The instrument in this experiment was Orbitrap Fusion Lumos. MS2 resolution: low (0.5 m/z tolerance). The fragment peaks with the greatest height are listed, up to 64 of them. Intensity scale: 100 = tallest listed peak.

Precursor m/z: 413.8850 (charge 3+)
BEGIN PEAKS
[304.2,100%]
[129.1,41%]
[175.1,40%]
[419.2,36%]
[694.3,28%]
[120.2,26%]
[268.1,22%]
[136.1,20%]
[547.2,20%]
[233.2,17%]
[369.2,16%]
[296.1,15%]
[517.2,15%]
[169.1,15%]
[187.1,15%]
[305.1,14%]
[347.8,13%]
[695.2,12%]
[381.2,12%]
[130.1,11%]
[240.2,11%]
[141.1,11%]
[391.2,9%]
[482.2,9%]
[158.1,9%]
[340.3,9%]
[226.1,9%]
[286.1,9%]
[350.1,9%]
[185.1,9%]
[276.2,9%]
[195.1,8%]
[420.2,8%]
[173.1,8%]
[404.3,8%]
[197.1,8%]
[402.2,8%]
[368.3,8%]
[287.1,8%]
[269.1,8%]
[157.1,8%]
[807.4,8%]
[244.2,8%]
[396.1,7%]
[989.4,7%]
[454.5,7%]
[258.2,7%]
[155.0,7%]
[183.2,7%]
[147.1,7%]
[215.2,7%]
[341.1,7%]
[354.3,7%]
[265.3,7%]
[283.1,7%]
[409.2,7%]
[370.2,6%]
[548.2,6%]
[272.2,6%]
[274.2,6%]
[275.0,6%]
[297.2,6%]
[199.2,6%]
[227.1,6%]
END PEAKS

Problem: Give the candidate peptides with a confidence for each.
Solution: {"M[Oxidation]LATLFKDER": 0.99}

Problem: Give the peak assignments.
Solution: 157.1 is y1-H2O, 158.1 is y1-NH3, 175.1 is y1, 233.2 is a2, 286.1 is y2-H2O, 304.2 is y2, 347.8 is y5^2+, 402.2 is b7-H2O^2+ or y3-NH3, 404.3 is y6^2+, 419.2 is y3, 420.2 is y3 isotope, 547.2 is y4, 548.2 is y4 isotope, 694.3 is y5, 695.2 is y5 isotope, 807.4 is y6

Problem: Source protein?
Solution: COP9 signalosome complex subunit 4 (Cops4, Q68FS2), residues 245 to 254.

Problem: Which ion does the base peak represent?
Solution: The signal at m/z 304.2 is annotated y2: the last 2 residues (ER), charge 1+.

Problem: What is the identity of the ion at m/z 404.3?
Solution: m/z 404.3 is due to y6^2+, that is, the last 6 residues (LFKDER), charge 2+.